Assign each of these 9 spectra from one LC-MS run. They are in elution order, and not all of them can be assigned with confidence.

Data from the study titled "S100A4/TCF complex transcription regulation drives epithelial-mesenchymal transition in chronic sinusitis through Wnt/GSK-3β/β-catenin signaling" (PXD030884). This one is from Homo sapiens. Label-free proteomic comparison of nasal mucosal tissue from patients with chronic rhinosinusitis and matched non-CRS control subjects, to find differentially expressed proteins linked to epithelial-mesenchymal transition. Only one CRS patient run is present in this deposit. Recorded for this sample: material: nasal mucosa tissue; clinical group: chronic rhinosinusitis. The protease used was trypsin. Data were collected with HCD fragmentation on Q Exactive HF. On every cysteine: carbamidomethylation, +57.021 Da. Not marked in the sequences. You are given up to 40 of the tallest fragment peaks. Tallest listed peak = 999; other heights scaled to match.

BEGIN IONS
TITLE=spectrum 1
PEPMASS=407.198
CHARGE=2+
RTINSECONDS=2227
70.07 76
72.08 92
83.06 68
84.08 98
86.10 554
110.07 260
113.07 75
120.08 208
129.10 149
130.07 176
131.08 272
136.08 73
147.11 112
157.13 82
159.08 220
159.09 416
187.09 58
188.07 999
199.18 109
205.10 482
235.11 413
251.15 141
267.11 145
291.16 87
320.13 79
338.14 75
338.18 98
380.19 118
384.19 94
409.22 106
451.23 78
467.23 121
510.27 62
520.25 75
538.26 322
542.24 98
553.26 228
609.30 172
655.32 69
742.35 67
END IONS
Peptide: ASIHEAW (high, 85%); alternatively ASLHEAW (very low, 15%)
Mass alone cannot separate the I and L versions.
PTMs: none
Formula: C37H52N10O11
Intensity explained: 57%
Backbone bonds with an ion: 6 of 6
Specificity: one end was not made by the enzyme
Annotation, assuming the first:
- L/I immonium, 86.10
- H immonium, 110.07
- a2, 131.08
- b2, 159.08
- W immonium, 159.09
- y1-H2O, 187.09
- y1, 205.10
- internal IH, 251.15
- internal HE, 267.11
- internal HEA-H2O, 320.13
- internal HEA, 338.14
- internal SIH, 338.18
- internal IHE, 380.19
- b4, 409.22
- internal IHEA, 451.23
- internal SIHE, 467.23
- a5, 510.27
- b5-H2O, 520.25
- b5, 538.26
- y4, 542.24
- b6, 609.30
- y5, 655.32
- y6, 742.35

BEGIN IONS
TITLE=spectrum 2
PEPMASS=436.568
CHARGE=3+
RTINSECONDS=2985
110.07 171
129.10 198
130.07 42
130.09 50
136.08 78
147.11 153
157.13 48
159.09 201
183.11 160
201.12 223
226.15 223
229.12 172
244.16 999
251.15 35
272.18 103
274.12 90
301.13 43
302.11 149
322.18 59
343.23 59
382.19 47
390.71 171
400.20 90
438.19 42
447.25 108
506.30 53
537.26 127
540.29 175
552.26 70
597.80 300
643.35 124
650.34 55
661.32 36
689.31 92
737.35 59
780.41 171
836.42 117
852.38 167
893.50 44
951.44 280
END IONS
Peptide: LDWIHHYVPK (very high, 99%)
PTMs: none
Formula: C64H90N16O14
Intensity explained: 78%
Backbone bonds with an ion: 9 of 9
Specificity: one end was not made by the enzyme
Annotation:
- H immonium, 110.07
- y1-H2O, 129.10
- y1-NH3, 130.09
- Y immonium, 136.08
- y1, 147.11
- W immonium, 159.09
- a2, 201.12
- y2-H2O, 226.15
- b2, 229.12
- y2, 244.16
- internal IH, 251.15
- internal DW-CO, 274.12
- internal HY, 301.13
- internal DW, 302.11
- y5++, 322.18
- y3, 343.23
- y6++, 390.71
- internal HYV, 400.20
- internal HHY, 438.19
- y7++, 447.25
- y4, 506.30
- internal HHYV, 537.26
- y8++, 540.29
- internal DWIH, 552.26
- y9++, 597.80
- y5, 643.35
- y6, 780.41
- y7, 893.50

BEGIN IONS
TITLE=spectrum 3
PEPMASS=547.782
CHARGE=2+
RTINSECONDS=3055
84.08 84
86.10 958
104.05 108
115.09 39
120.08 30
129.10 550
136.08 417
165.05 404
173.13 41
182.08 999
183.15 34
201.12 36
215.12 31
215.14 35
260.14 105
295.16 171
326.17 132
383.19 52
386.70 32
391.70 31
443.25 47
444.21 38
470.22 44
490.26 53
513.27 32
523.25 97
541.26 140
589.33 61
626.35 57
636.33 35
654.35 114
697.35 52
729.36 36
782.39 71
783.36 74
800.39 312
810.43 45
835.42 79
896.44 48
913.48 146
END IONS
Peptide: MKPLDGSALY (moderate, 70%)
Annotation:
- K-NH3 immonium, 84.08
- L/I immonium, 86.10
- M immonium, 104.05
- Y immonium, 136.08
- y1, 182.08
- b2, 260.14
- y2, 295.16
- internal PLD, 326.17
- internal PLDG, 383.19
- b8-H2O++, 391.70
- internal PLDGS, 470.22
- internal PLDGSA, 541.26
- b7, 729.36
- b8-H2O, 782.39
- b8, 800.39
- y8, 835.42
- b9, 913.48

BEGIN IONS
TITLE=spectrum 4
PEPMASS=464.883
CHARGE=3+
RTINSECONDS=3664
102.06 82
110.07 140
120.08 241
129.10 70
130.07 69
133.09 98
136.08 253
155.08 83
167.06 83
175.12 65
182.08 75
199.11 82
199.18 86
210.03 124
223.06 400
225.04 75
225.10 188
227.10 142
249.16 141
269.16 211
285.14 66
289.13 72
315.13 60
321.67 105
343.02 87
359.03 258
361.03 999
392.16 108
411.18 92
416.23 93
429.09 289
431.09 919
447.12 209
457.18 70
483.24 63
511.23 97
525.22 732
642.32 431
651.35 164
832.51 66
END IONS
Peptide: SHWNPEPEFHL (very high, 99%)
PTMs: none
Formula: C65H85N17O18
Intensity explained: 31%
Backbone bonds with an ion: 6 of 10
Specificity: one end was not made by the enzyme
Annotation:
- E immonium, 102.06
- H immonium, 110.07
- F immonium, 120.08
- b2, 225.10
- y2, 269.16
- y5++, 321.67
- b3, 411.18
- y3, 416.23
- internal PEFH, 511.23
- b4, 525.22
- y5, 642.32

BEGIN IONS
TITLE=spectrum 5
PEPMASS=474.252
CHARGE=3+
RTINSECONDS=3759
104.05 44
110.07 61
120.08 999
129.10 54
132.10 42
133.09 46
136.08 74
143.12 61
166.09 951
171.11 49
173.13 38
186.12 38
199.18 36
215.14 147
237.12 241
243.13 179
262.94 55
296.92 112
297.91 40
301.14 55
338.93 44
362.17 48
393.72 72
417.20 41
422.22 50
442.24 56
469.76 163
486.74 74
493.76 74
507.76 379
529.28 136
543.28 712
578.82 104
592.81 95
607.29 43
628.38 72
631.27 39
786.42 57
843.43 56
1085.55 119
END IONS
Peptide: LELVHHGPMAVAF (very high, 99%)
PTMs: none
Formula: C66H101N17O16S
Intensity explained: 73%
Backbone bonds with an ion: 7 of 12
Specificity: one end was not made by the enzyme
Annotation:
- M immonium, 104.05
- H immonium, 110.07
- F immonium, 120.08
- internal AV-CO, 143.12
- y1, 166.09
- internal AV, 171.11
- a2, 215.14
- y2, 237.12
- b2, 243.13
- b7++, 393.72
- b8++, 442.24
- b9++, 507.76
- b10++, 543.28
- b11++, 592.81
- b7, 786.42
- b10, 1085.55

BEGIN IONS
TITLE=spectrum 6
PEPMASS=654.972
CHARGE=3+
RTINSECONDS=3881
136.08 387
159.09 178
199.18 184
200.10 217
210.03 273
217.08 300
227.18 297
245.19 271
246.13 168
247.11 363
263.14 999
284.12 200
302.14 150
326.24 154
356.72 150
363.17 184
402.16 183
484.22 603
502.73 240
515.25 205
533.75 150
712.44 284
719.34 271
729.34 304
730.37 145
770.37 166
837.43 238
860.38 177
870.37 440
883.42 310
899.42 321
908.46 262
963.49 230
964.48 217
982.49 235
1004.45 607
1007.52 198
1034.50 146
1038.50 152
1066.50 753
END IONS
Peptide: SGDAAIVDMVPGKPMCVES (high, 90%)
PTMs: only the fixed ones
Formula: C81H135N21O29S3
Intensity explained: 19%
Backbone bonds with an ion: 5 of 18
Specificity: one end was not made by the enzyme
Annotation:
- y2-H2O, 217.08
- b5, 402.16
- y9++, 502.73
- b6, 515.25
- b8, 729.34
- b9, 860.38
- y9, 1004.45
- b11-H2O, 1038.50

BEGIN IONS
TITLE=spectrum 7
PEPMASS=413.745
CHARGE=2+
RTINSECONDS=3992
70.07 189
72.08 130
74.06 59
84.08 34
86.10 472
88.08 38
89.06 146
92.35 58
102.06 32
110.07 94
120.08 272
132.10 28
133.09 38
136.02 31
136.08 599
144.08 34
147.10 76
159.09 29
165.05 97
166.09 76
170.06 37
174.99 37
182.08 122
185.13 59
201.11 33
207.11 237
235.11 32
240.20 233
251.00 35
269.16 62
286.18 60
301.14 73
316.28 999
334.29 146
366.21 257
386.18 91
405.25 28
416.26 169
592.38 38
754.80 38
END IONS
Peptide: YALLPHL (very low, 30%)
Annotation:
- P immonium, 70.07
- L/I immonium, 86.10
- H immonium, 110.07
- y1, 132.10
- Y immonium, 136.08
- a2, 207.11
- b2, 235.11
- y2, 269.16
- y3, 366.21
- y5, 592.38

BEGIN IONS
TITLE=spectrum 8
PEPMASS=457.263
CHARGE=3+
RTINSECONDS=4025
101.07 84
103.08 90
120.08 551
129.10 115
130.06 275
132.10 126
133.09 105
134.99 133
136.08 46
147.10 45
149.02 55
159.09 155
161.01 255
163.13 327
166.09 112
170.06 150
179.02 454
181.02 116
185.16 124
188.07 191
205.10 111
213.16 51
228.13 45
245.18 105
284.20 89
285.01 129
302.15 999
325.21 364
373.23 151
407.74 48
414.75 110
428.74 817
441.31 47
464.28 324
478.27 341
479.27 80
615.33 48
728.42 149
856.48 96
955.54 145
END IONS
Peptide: IGLIHGHQVIPW (very high, 99%)
PTMs: none
Formula: C66H100N18O14
Intensity explained: 38%
Backbone bonds with an ion: 6 of 11
Specificity: one end was not made by the enzyme
Annotation:
- Q immonium, 101.07
- W immonium, 159.09
- y1, 205.10
- b3, 284.20
- y2, 302.15
- b8++, 428.74
- b9++, 478.27
- b7, 728.42
- b8, 856.48
- b9, 955.54

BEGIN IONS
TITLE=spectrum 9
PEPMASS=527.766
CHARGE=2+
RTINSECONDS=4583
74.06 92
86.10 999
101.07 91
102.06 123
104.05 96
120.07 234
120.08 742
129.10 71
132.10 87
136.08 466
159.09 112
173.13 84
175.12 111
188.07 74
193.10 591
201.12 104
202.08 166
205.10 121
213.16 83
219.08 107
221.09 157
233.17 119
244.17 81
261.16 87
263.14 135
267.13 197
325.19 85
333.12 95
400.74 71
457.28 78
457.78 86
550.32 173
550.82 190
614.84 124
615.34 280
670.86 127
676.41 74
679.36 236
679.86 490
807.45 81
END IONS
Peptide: SNMIQTIFT (low, 45%)
Annotation:
- T immonium, 74.06
- L/I immonium, 86.10
- Q immonium, 101.07
- y1-H2O, 102.06
- M immonium, 104.05
- y1, 120.07
- F immonium, 120.08
- b2, 202.08
- y2, 267.13
- b3, 333.12